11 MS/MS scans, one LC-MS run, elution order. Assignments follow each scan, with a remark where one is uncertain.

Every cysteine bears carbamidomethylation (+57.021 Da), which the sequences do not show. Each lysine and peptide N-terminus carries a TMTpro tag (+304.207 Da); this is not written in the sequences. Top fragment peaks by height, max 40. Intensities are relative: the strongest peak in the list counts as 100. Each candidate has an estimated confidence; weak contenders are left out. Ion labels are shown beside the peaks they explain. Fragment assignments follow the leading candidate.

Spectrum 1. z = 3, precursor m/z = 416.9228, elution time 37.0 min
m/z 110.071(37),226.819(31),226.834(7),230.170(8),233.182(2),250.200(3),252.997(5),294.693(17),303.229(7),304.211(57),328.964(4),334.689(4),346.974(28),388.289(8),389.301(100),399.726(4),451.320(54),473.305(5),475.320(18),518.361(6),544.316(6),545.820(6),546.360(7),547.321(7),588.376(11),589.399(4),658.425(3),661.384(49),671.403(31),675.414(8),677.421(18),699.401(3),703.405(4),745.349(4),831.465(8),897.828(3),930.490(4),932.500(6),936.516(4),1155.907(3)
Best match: unassigned
Measured neutral mass: 1247.747 Da

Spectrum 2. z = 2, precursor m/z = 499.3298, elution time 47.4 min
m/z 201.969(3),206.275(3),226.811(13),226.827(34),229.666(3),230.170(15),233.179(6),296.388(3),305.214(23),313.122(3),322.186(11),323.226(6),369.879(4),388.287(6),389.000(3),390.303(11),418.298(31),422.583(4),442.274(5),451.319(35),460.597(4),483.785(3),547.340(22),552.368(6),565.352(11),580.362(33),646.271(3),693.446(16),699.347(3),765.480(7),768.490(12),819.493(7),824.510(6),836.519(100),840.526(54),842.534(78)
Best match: none found
Measured neutral mass: 996.645 Da

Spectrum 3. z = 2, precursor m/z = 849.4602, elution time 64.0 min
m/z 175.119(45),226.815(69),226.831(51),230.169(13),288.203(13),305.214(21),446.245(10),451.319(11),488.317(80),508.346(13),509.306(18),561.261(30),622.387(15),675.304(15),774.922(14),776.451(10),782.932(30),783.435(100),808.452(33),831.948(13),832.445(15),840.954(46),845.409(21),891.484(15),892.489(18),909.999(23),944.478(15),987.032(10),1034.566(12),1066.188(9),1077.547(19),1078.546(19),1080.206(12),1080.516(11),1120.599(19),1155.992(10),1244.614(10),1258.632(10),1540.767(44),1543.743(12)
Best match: no confident match
Measured neutral mass: 1696.906 Da

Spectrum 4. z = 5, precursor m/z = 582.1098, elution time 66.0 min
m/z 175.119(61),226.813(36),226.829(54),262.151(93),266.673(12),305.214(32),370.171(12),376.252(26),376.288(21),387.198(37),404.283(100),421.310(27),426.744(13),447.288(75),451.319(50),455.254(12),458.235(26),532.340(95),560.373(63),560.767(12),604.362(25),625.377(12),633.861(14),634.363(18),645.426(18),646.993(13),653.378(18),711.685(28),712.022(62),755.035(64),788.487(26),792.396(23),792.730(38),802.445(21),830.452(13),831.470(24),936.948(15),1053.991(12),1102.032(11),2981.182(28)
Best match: unidentified
Measured neutral mass: 2905.513 Da

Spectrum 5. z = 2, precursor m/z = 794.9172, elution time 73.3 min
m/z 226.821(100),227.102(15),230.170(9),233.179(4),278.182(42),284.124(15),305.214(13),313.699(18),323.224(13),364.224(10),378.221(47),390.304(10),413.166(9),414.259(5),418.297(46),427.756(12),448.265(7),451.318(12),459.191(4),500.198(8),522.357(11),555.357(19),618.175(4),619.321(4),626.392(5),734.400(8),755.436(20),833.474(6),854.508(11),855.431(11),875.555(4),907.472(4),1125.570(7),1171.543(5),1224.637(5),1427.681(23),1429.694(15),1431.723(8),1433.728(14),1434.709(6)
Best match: not identified
Measured neutral mass: 1587.820 Da

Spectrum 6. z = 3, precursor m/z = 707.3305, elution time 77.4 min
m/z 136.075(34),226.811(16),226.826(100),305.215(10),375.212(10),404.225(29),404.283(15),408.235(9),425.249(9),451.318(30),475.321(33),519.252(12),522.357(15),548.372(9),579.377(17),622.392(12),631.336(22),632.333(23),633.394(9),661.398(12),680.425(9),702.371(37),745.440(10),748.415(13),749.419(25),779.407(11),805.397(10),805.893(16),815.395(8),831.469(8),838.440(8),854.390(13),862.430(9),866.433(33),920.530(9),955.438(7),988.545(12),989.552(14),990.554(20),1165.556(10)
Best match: unidentified
Measured neutral mass: 2118.970 Da

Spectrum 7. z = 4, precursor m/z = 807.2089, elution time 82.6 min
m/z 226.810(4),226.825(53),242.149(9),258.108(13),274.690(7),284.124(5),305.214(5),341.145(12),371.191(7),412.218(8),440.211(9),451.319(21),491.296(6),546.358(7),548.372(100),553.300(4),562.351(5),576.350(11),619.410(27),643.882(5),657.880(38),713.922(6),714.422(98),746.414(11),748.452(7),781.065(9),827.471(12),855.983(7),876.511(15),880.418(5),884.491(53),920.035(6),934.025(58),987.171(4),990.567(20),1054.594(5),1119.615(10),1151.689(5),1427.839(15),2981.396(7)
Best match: no reliable match
Measured neutral mass: 3224.806 Da

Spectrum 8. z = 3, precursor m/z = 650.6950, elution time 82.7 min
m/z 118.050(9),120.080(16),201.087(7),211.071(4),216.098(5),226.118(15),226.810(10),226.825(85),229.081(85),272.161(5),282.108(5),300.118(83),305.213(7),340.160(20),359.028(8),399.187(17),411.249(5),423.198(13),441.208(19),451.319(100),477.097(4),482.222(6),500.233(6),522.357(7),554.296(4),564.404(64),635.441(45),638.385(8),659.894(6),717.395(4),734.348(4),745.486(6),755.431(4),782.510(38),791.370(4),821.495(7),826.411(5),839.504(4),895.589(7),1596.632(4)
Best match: unassigned
Measured neutral mass: 1949.063 Da

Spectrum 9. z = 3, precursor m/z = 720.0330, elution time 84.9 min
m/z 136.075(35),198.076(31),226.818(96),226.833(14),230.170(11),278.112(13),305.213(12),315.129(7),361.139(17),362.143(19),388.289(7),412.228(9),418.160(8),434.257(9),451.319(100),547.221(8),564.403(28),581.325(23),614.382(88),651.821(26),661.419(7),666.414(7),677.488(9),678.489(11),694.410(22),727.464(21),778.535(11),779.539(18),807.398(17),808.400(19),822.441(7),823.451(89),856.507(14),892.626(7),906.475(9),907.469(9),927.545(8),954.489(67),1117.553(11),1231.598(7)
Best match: unidentified
Measured neutral mass: 2157.077 Da

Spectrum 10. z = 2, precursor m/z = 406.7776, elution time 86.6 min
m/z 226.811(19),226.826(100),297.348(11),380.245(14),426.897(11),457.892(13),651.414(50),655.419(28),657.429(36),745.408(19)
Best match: none found
Measured neutral mass: 811.541 Da

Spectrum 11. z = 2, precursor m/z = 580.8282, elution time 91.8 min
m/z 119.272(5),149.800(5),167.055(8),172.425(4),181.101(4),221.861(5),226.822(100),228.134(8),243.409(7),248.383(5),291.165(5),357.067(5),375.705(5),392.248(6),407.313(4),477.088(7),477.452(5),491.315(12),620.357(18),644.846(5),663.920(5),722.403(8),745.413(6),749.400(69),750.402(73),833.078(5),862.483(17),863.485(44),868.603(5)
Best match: not identified
Measured neutral mass: 1159.642 Da

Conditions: Material from Bdellovibrio bacteriovorus HD100 was analysed. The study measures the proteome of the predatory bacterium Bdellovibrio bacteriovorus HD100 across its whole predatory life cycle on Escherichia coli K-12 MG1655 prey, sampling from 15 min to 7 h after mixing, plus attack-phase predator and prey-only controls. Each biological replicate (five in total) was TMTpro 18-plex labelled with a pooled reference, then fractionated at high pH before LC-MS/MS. Sample details: strain: HD100 and K-12 MG1655; material: cell pellet; genotype: wild type; medium: Ca/HEPES buffer. Cleavage enzyme: trypsin. Run on Orbitrap Fusion Lumos.